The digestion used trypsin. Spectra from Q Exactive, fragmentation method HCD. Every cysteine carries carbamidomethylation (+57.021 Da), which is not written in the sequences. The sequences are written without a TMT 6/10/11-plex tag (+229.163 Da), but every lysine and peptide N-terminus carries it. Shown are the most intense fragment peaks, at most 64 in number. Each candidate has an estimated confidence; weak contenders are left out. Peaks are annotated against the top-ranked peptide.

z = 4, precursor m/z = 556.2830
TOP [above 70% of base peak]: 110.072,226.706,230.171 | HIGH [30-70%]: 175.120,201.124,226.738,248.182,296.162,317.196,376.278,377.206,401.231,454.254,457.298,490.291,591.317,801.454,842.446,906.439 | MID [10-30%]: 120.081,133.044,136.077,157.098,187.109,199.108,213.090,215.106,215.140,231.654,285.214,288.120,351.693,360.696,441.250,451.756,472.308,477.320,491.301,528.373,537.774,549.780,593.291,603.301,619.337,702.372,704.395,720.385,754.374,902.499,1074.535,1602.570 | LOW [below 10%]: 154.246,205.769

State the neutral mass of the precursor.
2221.103 Da, the result of (m/z minus 1.00728) times 4.

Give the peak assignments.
{"175.12": "y1", "317.20": "y3", "454.25": "y4", "591.32": "y5", "296.16": "y5++", "704.40": "y6", "801.45": "y7", "401.23": "y7++", "902.50": "y8", "451.76": "y8++", "1074.54": "y10", "537.77": "y10++", "377.21": "b1", "490.29": "b2", "619.34": "b3", "720.39": "b4", "906.44": "b6", "593.29": "y11-H2O++", "702.37": "b4-H2O", "842.45": "b6-CH4SO", "199.11": "int TP", "288.12": "int TAD", "110.07": "imm(H)", "230.17": "tag ion", "491.30": "b2 13C"}

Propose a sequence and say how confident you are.
M(+15.99)IETADIEGDTPLHHAAR
Estimated probability: 90%

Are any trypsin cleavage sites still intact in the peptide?
It has none.

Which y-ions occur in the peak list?
y1, y3, y4, y5, y6, y7, y8 and y10.

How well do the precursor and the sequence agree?
The calculated value is m/z 556.2823, and the resulting error is +1.3 ppm.